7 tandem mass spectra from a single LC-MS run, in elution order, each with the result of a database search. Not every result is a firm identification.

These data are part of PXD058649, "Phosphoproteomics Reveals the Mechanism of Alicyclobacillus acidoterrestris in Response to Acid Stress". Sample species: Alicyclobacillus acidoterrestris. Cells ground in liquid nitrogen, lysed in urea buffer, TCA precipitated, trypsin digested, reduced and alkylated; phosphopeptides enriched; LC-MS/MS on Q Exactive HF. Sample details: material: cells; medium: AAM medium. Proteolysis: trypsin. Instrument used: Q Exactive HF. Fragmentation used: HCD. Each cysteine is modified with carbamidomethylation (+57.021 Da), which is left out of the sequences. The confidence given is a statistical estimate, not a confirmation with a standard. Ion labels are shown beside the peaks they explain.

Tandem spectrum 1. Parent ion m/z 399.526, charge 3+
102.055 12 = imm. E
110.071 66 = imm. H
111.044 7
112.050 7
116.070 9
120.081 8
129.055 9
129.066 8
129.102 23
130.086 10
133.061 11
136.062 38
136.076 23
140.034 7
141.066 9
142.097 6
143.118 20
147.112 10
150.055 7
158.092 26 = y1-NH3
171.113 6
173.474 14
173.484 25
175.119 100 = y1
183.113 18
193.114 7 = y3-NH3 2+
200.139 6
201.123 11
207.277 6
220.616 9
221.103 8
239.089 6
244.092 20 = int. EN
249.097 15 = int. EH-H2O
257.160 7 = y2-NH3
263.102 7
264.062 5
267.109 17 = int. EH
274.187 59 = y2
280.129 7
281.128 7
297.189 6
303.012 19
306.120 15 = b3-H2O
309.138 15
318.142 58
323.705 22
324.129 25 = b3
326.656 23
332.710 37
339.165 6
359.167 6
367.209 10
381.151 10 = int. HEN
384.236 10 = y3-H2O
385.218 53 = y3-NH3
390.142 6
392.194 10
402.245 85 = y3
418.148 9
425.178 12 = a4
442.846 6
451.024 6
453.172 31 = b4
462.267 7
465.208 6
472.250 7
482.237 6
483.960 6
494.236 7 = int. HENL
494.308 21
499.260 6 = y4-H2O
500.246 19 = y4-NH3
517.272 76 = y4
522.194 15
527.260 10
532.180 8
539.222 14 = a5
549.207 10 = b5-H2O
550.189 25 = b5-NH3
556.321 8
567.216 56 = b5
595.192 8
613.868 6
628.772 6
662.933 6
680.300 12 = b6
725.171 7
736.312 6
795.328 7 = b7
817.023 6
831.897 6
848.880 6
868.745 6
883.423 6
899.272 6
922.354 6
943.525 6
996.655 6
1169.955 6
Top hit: GEHENLDQVR
Assignment confidence: almost certain
Other possibilities: none close
Neutral mass: 1195.556 Da

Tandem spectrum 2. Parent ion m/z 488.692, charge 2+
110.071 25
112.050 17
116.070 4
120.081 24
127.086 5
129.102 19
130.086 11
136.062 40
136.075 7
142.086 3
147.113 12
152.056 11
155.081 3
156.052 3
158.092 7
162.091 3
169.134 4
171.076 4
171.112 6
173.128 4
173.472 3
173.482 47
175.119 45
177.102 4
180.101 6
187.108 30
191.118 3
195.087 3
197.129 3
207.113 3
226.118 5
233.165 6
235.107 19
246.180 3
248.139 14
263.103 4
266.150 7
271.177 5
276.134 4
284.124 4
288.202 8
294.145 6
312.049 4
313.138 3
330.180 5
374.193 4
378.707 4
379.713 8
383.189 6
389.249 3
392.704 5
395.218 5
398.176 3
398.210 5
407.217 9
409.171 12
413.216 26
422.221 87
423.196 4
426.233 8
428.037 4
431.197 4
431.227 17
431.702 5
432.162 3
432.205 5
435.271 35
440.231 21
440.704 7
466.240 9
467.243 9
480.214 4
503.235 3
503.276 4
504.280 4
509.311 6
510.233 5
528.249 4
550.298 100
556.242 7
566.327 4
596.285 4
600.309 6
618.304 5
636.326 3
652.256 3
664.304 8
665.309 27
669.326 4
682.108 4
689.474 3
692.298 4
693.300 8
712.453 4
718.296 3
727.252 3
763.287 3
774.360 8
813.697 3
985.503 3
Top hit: not identified
Neutral mass: 975.369 Da

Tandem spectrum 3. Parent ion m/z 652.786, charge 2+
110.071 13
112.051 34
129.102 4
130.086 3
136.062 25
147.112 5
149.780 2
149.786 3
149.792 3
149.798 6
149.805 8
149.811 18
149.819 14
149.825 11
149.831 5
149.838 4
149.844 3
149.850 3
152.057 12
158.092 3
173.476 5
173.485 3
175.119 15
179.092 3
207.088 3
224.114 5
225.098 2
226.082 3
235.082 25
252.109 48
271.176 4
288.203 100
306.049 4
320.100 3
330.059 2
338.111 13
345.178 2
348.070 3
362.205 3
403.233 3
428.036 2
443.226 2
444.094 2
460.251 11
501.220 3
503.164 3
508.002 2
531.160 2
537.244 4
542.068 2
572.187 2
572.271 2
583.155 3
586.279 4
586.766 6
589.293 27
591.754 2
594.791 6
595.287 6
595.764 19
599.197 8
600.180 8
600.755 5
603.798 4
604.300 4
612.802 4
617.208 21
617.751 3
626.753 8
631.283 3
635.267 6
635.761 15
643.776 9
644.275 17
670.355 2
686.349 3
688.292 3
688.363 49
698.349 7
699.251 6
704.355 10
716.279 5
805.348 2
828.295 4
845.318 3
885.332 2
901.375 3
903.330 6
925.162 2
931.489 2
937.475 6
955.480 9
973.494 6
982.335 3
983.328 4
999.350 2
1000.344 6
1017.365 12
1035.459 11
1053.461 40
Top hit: unidentified
Neutral mass: 1303.557 Da

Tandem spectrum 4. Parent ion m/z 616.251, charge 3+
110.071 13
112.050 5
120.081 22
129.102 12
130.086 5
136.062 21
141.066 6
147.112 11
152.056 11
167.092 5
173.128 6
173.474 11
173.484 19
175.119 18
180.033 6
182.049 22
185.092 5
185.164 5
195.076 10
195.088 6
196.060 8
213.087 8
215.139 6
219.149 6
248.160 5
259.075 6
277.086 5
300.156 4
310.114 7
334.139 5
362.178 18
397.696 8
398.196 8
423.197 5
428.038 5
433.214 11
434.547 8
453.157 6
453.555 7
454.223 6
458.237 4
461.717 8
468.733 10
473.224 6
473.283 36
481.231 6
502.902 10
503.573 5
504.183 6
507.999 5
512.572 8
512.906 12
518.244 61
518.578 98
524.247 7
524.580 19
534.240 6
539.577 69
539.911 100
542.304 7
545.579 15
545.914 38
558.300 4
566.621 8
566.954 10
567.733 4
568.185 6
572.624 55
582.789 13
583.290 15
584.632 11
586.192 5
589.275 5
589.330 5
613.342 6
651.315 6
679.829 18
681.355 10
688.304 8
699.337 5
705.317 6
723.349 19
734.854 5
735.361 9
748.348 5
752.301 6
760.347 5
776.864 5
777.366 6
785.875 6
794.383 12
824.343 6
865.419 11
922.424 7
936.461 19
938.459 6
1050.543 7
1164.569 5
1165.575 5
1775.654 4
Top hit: no reliable match
Neutral mass: 1845.731 Da

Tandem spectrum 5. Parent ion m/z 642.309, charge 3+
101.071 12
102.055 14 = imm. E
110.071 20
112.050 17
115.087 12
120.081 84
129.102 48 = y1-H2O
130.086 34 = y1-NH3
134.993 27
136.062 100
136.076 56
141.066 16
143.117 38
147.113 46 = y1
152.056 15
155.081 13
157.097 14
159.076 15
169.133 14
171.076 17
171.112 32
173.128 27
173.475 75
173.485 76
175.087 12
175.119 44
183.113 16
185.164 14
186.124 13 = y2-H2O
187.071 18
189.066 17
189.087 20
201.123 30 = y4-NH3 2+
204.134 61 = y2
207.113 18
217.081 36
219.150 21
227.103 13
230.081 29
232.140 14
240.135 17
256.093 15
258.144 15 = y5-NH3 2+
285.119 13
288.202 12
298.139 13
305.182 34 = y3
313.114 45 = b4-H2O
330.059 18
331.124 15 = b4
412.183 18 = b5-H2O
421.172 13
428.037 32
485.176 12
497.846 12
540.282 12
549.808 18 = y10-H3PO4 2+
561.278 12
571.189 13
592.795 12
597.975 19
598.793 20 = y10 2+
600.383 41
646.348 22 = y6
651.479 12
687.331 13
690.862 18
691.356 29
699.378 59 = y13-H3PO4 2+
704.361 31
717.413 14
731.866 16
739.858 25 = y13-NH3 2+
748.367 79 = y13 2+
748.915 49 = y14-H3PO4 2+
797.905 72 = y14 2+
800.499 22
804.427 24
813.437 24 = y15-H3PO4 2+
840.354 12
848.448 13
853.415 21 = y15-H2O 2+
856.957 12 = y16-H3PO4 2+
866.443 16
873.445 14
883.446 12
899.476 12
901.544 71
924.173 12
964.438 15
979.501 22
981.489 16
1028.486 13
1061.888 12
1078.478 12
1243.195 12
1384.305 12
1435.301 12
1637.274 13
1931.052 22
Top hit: GGSEVDALRNS[Phospho]LNNLTGK
Assignment confidence: almost certain
Other possibilities: none close
Neutral mass: 1923.905 Da

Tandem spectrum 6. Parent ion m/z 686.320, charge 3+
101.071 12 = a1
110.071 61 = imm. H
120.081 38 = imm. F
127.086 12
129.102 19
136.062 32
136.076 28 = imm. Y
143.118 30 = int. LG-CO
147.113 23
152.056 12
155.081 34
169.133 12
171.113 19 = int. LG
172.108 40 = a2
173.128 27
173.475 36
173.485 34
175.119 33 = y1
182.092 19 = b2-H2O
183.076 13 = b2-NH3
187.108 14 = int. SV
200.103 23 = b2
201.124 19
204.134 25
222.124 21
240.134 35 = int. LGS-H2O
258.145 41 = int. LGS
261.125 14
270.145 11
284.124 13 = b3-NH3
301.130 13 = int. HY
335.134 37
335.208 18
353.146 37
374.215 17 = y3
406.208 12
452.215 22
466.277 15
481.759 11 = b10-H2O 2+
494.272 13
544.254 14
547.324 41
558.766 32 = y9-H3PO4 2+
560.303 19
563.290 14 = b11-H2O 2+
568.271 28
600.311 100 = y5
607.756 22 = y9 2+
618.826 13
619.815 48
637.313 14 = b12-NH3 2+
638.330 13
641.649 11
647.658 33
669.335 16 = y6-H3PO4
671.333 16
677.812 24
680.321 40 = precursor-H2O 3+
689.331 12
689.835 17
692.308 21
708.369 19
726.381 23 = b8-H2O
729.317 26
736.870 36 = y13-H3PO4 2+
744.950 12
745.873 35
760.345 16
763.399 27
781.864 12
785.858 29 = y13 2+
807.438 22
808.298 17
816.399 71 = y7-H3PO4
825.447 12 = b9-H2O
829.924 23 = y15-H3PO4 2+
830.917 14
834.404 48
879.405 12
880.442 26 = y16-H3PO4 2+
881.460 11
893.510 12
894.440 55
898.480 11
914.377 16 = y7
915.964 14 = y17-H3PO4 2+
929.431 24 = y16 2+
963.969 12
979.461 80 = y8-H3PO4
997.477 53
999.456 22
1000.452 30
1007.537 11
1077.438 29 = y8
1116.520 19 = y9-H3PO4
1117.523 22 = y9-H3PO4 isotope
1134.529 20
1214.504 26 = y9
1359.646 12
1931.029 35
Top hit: QATSVLGSVHYFS[Phospho]PEQAR
Assignment confidence: almost certain
Other possibilities: none close
Neutral mass: 2055.938 Da

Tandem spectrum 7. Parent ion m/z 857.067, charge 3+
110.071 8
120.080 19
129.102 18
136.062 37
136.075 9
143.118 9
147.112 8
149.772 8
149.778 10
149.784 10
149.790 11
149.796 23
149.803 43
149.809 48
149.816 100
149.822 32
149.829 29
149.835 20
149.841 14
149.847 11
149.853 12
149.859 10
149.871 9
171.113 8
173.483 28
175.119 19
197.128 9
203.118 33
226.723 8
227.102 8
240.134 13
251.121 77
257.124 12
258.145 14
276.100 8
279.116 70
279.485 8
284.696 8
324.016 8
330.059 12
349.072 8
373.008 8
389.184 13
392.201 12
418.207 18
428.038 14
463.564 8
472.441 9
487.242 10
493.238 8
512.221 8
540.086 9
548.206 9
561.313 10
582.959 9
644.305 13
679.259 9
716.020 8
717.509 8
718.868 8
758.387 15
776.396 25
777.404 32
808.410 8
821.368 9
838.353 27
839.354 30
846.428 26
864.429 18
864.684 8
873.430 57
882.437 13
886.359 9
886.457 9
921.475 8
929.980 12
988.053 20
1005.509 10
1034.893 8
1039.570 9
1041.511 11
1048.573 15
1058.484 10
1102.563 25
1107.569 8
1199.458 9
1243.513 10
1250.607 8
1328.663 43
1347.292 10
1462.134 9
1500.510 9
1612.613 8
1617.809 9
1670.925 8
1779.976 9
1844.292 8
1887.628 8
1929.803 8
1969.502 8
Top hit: unassigned
Neutral mass: 2568.179 Da